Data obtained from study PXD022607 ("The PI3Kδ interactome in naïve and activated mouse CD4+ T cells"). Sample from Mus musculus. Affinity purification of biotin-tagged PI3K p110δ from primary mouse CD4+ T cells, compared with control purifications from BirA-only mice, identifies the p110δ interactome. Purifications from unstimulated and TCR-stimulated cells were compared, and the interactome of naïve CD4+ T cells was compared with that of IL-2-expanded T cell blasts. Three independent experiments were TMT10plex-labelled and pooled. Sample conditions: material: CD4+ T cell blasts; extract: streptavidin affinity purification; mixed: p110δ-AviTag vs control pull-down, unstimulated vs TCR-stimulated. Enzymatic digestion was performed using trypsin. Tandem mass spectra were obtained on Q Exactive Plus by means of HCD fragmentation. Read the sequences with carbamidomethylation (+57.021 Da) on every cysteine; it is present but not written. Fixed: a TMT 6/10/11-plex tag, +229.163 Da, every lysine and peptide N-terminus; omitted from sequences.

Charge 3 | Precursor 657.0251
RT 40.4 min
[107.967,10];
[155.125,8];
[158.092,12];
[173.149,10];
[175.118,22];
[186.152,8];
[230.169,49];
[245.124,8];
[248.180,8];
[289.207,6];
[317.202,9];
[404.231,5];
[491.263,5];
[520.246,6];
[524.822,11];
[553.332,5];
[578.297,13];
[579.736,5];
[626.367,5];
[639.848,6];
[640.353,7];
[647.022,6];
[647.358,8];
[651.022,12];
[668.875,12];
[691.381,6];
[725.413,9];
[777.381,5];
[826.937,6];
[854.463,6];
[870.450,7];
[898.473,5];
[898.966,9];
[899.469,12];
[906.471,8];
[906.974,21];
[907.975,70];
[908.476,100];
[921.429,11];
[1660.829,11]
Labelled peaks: y(1) +R at 175.12; y(6) at 520.25; y(9) +SGL at 777.38; y(11) +GS at 921.43; y(12)++ +K at 639.85; y(16)++ at 826.94; b(1) +S at 317.20; b(2) +S at 404.23; b(3) +S at 491.26; b(4) +S at 578.30; b(5) +I at 691.38; b(6)++ +K at 524.82; b(7)++ +G at 553.33; b(10)++ +SSG at 668.88; b(11)++ +L at 725.41; b(15)++ at 854.46; y(1)-NH3 at 158.09; y(2)-NH3 at 245.12; a(1) at 289.21; precursor-H2O+++ at 651.02; intact tag at 230.17; y(12)++ isotope at 640.35
Peptide: SSSSIKGSSGLGGGSSR, 0.99
Mods: only the fixed ones | Molecular formula: C74[13C]8H143N23[15N]2O30 | Monoisotopic mass: 1968.0642 Da | Precursor mass error: -5.4 ppm | Intensity explained: 43% | Cleavages seen: 12 of 16 | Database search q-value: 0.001 | Cleavage: one end was not made by the enzyme | Order taken from the database: S9-G10, G12-S15